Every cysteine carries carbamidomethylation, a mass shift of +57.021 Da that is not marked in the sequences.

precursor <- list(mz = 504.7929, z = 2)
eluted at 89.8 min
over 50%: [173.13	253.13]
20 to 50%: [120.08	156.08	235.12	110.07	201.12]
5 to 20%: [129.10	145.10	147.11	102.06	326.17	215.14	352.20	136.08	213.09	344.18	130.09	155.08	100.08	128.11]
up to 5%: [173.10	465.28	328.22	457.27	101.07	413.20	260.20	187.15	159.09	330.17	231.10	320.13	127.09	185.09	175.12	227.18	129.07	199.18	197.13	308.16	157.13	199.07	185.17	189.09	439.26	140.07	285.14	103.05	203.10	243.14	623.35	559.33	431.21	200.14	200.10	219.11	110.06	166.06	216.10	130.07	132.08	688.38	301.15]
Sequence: SIETILVPH
Confidence in the match: 99%
PTMs: none | Formula: C46H77N11O14 | Bonds covered: 7 of 8 | Neutral mass: 1007.571 Da | Stretches of unproven order: S1-I2
Interpreted peaks: 156.08 (y1), 253.13 (y2), 352.20 (y3), 465.28 (y4), 201.12 (b2), 330.17 (b3), 431.21 (b4), 235.12 (y2-18), 413.20 (b4-18), 173.13 (a2), 187.15 (int TI-28), 197.13 (int VP), 199.18 (int IL-28), 203.10 (int ET-28), 213.09 (int ET-18), 215.14 (int TI), 227.18 (int IL), 231.10 (int ET), 243.14 (int IE), 326.17 (int IET-18), 328.22 (int TIL), 344.18 (int IET), 457.27 (int IETI), 102.06 (imm. E), 110.07 (imm. H)

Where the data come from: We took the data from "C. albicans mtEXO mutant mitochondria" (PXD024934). Material from Candida albicans was analysed. The sample: material: isolated mitochondria; extract: FASP trypsin digest. Digest: trypsin. The instrument in this experiment was LTQ Orbitrap Elite; ions were fragmented by HCD.